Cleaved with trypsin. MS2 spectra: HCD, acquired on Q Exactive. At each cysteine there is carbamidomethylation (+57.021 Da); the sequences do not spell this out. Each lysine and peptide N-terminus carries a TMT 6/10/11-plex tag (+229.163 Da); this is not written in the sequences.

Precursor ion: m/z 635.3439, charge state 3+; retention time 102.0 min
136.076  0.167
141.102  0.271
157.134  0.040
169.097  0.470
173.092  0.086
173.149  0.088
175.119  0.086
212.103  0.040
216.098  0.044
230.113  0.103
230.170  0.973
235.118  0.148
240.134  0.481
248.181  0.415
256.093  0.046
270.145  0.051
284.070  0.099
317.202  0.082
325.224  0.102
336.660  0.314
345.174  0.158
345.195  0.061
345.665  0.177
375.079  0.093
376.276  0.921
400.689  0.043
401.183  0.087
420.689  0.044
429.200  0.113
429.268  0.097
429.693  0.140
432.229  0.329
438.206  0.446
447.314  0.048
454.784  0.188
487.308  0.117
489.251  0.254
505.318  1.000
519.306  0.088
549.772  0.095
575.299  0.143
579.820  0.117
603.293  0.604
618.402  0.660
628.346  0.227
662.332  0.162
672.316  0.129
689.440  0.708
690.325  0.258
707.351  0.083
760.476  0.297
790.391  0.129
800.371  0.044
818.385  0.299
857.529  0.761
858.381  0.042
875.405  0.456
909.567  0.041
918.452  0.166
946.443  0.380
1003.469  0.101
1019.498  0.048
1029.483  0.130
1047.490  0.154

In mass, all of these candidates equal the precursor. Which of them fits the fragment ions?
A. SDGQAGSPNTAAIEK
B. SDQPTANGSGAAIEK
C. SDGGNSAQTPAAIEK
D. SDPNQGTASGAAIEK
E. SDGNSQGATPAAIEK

E fits best.

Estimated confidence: 0.99
Annotated peaks: int. PA-CO at 141.102; int. PA at 169.097; int. AT at 173.092; int. GAT-H2O at 212.103; int. SQ at 216.098; int. GAT at 230.113; tag ion at 230.170; int. PAA at 240.134; int. ATP at 270.145; b1 at 317.202; y1 at 376.276; y6^2 at 429.268; b2 at 432.229; y2-H2O at 487.308; b3 at 489.251; y2 at 505.318; a4 at 575.299; b4 at 603.293; y3 at 618.402; a5 at 662.332; b5-H2O at 672.316; y4 at 689.440; b5 at 690.325; y5 at 760.476; a6 at 790.391; b6-H2O at 800.371; b6 at 818.385; y6 at 857.529; b7-NH3 at 858.381; b7 at 875.405; a8 at 918.452; b8 at 946.443; a9 at 1019.498; b9-H2O at 1029.483; b9 at 1047.490